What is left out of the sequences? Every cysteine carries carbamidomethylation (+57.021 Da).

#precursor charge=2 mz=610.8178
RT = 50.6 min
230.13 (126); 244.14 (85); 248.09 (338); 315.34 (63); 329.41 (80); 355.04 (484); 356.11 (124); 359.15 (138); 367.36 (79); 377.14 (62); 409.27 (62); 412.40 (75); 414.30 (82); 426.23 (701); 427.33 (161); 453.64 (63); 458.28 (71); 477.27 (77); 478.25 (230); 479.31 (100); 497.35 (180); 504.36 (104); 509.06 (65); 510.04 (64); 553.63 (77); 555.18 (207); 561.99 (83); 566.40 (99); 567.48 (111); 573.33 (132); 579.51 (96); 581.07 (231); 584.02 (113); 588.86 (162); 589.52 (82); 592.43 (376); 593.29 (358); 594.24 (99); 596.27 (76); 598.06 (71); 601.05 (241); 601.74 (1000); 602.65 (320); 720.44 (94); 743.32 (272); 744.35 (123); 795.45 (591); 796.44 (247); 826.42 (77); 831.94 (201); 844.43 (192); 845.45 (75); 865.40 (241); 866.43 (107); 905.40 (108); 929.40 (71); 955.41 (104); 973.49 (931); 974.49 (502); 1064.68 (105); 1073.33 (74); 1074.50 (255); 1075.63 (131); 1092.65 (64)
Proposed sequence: RPGDFGLTETK
Confidence in the match: very high
Mods: none
Chemical formula: C53H85N15O18
Precursor mass error: +1.1 ppm
Cleavages seen: 6 of 10
Observed mass: 1219.621 Da
Termini: one end was not made by the enzyme
Peak annotations:
230.13 (126) "y2-18"; 244.14 (85) "n/a"; 248.09 (338) "y2"; 315.34 (63) "n/a"; 329.41 (80) "n/a"; 355.04 (484) "n/a"; 356.11 (124) "n/a"; 359.15 (138) "y3-18"; 367.36 (79) "n/a"; 377.14 (62) "y3"; 409.27 (62) "b4-17"; 412.40 (75) "n/a"; 414.30 (82) "n/a"; 426.23 (701) "b4"; 427.33 (161) "b4 isotope"; 453.64 (63) "n/a"; 458.28 (71) "n/a"; 477.27 (77) "n/a"; 478.25 (230) "y4"; 479.31 (100) "y4 isotope"; 497.35 (180) "n/a"; 504.36 (104) "n/a"; 509.06 (65) "n/a"; 510.04 (64) "n/a"; 553.63 (77) "n/a"; 555.18 (207) "b5-18"; 561.99 (83) "n/a"; 566.40 (99) "n/a"; 567.48 (111) "n/a"; 573.33 (132) "b5"; 579.51 (96) "n/a"; 581.07 (231) "n/a"; 584.02 (113) "n/a"; 588.86 (162) "n/a"; 589.52 (82) "n/a"; 592.43 (376) "n/a"; 593.29 (358) "n/a"; 594.24 (99) "n/a"; 596.27 (76) "n/a"; 598.06 (71) "n/a"; 601.05 (241) "n/a"; 601.74 (1000) "prec-18^2+"; 602.65 (320) "n/a"; 720.44 (94) "n/a"; 743.32 (272) "b7"; 744.35 (123) "b7 isotope"; 795.45 (591) "y7"; 796.44 (247) "y7 isotope"; 826.42 (77) "b8-18"; 831.94 (201) "n/a"; 844.43 (192) "b8"; 845.45 (75) "b8 isotope"; 865.40 (241) "n/a"; 866.43 (107) "n/a"; 905.40 (108) "n/a"; 929.40 (71) "n/a"; 955.41 (104) "b9-18"; 973.49 (931) "b9"; 974.49 (502) "b9 isotope"; 1064.68 (105) "n/a"; 1073.33 (74) "n/a"; 1074.50 (255) "b10"; 1075.63 (131) "b10 isotope"; 1092.65 (64) "n/a"

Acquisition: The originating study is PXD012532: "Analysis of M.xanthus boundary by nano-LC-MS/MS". The sample originates from Myxococcus xanthus DK 1622. Sample details: strain: DK1622; material: colony cells from interaction zone; medium: CTT agar (1.5%); pairing: wild type with wild type (non-boundary); genotype: wild type. Digestion enzyme: trypsin. The instrument was LTQ Orbitrap Velos, and the fragmentation method was CID. The fragment scans are low resolution (about ±0.5 m/z).